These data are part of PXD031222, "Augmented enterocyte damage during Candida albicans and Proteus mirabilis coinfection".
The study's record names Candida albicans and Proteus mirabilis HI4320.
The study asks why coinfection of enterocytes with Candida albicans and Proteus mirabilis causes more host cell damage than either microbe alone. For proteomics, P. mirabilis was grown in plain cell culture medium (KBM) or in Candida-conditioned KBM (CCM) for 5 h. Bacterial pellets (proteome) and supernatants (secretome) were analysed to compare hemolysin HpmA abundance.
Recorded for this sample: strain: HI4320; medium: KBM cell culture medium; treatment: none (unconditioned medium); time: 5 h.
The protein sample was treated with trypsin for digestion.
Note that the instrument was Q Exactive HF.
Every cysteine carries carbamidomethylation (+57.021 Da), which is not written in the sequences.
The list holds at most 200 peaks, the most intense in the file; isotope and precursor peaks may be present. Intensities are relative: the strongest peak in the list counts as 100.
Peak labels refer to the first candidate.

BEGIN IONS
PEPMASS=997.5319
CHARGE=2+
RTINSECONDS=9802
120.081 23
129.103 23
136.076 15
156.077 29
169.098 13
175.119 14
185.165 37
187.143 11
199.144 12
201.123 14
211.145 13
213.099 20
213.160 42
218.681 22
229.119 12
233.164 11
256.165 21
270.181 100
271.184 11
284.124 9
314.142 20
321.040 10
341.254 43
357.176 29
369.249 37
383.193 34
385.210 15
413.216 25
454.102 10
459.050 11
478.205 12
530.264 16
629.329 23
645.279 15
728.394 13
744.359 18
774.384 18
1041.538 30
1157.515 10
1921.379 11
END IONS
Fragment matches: 156.077 y1 +H | 213.099 y2 +G | 314.142 y3 +T | 413.216 y4 +V | 774.384 y7 +DFV | 1041.538 y10 +PAV | 213.160 b2 +VL | 270.181 b3 +G | 369.249 b4 +V | 185.165 a2 | 341.254 a4 | 169.098 int. PA | 199.144 int. VV | 201.123 int. VT | 229.119 int. VE | 256.165 int. GVV | 284.124 int. DPA | 357.176 int. VEQ | 383.193 int. DPAV | 385.210 int. GVVE | 530.264 int. PAVDF | 629.329 int. PAVDFV | 120.081 imm(F) | 271.184 b3 M+1
Matches:
1) VLGVVEQLDPAVDFVVTGH, 0.99
Formula: C91H144N22O28 | Explained intensity: 74% | Bonds covered: 9 of 18 | Neutral mass: 1993.049 Da